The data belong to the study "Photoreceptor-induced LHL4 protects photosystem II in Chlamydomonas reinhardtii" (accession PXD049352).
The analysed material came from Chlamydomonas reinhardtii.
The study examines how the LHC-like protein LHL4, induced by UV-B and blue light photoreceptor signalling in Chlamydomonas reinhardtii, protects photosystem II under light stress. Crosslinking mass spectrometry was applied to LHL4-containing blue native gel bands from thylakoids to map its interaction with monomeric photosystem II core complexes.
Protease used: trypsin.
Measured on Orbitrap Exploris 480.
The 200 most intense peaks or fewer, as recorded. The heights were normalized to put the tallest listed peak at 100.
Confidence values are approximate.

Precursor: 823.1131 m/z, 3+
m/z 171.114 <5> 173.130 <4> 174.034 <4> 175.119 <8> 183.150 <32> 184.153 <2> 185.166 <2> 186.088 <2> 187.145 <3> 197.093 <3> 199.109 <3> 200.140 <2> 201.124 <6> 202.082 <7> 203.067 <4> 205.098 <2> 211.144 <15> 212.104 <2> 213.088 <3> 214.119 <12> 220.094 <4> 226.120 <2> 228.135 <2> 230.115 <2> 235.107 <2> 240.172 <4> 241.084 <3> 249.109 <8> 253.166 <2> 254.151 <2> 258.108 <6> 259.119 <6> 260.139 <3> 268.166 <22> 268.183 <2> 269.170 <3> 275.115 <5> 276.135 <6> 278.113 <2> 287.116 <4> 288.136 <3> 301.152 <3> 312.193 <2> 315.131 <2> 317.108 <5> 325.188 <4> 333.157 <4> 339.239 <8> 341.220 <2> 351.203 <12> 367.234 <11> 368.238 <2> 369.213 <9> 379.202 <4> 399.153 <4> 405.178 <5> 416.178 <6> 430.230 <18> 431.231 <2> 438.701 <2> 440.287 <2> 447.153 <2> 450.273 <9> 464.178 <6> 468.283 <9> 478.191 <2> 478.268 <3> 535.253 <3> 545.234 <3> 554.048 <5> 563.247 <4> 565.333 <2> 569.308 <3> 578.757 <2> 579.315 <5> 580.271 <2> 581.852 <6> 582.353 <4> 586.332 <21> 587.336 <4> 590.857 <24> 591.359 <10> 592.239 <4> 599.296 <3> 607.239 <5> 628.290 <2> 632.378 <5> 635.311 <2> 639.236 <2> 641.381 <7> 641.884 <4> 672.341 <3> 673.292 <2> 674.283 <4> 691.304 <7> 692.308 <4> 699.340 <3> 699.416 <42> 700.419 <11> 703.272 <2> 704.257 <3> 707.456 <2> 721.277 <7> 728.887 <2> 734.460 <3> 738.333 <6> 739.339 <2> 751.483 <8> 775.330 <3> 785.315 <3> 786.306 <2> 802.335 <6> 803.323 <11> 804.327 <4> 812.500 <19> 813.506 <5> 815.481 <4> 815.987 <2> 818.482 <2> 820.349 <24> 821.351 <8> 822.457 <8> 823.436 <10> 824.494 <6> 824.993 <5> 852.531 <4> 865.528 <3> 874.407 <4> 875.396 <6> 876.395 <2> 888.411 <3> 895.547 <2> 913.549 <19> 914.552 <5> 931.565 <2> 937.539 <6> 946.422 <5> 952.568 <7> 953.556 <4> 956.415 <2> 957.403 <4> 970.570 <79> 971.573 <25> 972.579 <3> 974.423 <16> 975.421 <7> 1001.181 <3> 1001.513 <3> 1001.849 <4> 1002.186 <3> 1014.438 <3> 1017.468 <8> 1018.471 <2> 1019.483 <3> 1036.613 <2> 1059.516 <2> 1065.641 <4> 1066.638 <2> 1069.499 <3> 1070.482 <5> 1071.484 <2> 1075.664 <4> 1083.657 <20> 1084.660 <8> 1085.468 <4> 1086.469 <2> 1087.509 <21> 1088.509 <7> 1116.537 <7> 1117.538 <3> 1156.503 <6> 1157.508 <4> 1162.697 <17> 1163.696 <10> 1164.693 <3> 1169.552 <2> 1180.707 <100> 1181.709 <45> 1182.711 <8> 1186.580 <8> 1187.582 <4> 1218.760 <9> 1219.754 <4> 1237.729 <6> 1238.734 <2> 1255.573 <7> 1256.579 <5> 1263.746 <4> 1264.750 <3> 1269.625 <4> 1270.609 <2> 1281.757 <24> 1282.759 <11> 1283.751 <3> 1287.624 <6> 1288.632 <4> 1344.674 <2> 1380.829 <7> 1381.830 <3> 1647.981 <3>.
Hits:
1. VNSDFQEPGLVTPLGTLLRPLNS - 0.99
PTMs: none
Error: +2.3 ppm
Cleavages seen: 18 of 22
From protein: Photosystem II reaction center protein H (psbH, P22666)
Taxon: Chlamydomonas reinhardtii
Order not fixed by the main ion series: V1-N2, P8-G9, P20-L21, N22-S23
Marked peaks: 171.114: int GL, 173.130: int VT-28, 183.150: int PL-28, 184.153: int PL-28 M+1, 197.093: b2-17, 199.109: int TP, 200.140: int LN-28, 201.124: int VT, 202.082: y2-18, 203.067: y2-17, 211.144: int PL, 214.119: b2, 220.094: y2, 228.135: int LN, 230.115: int QE-28, 258.108: int QE, 268.166: int PGL, 269.170: int PGL M+1, 276.135: int FQ, 301.152: b3, 312.193: int TPL, 317.108: int NSD, 325.188: int PLN, 367.234: int PGLV, 368.238: int PGLV M+1, 369.213: int TPLG, 399.153: b4-17, 405.178: int FQE, 416.178: b4, 430.230: y4, 431.231: y4 M+1, 464.178: int NSDF, 468.283: int PGLVT, 478.191: int SDFQ, 535.253: a5, 545.234: b5-18, 563.247: b5, 565.333: int PGLVTP, 569.308: y5-17, 581.852: y11-18(2+), 582.353: y11-18(2+) M+1, 586.332: y5, 587.336: y5 M+1, 590.857: y11(2+), 591.359: y11(2+) M+1, 632.378: y12-18(2+), 641.381: y12(2+), 641.884: y12(2+) M+1, 673.292: b6-18, 674.283: b6-17, 691.304: b6, 692.308: b6 M+1, 699.416: y6, 700.419: y6 M+1, 802.335: b7-18, 803.323: b7-17, 804.327: b7-17 M+1, 812.500: y7, 813.506: y7 M+1, 820.349: b7, 821.351: b7 M+1, 913.549: y8, 914.552: y8 M+1, 952.568: y9-18, 956.415: b9-18, 957.403: b9-17, 970.570: y9, 971.573: y9 M+1, 972.579: y9 M+2, 974.423: b9, 975.421: b9 M+1, 1059.516: a10, 1065.641: y10-18, 1066.638: y10-18 M+1, 1069.499: b10-18, 1070.482: b10-17, 1071.484: b10-17 M+1, 1083.657: y10, 1084.660: y10 M+1, 1087.509: b10, 1088.509: b10 M+1, 1162.697: y11-18, 1163.696: y11-18 M+1, 1164.693: y11-18 M+2, 1169.552: b11-17, 1180.707: y11, 1181.709: y11 M+1, 1182.711: y11 M+2, 1186.580: b11, 1187.582: b11 M+1, 1263.746: y12-18, 1264.750: y12-18 M+1, 1269.625: b12-18, 1270.609: b12-17, 1281.757: y12, 1282.759: y12 M+1, 1287.624: b12, 1288.632: b12 M+1, 1380.829: y13, 1381.830: y13 M+1, 1647.981: y16